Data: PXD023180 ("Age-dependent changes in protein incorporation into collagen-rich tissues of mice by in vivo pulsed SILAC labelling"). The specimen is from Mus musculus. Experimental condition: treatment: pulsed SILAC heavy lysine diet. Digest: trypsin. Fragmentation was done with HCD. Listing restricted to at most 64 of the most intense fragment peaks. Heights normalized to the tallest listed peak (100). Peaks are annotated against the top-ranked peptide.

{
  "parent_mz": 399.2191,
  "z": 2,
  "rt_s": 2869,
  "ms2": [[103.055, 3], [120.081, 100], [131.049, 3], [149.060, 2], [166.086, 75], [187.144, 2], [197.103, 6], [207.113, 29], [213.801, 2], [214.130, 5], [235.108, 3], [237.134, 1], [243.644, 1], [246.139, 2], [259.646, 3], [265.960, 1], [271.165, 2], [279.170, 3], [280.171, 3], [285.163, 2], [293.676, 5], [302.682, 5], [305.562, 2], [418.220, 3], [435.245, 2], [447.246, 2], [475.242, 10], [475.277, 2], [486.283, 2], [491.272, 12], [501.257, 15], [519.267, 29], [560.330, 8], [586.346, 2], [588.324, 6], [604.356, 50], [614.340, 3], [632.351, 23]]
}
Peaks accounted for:
120.081,imm(F)
166.086,y(1)
197.103,b(2)-NH3
214.130,b(2)
279.170,y(2)
418.220,b(4)
491.272,a(5)
501.257,b(5)-H2O
519.267,b(5)
604.356,a(6)
614.340,b(6)-H2O
632.351,b(6)
Candidate peptides:
1) GRFGTLF, probability 0.95
PTMs: none; Monoisotopic mass: 796.4232 Da; Mass error: +0.6 ppm; Bond coverage: 4 of 6; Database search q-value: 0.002; Termini: one end was not made by the enzyme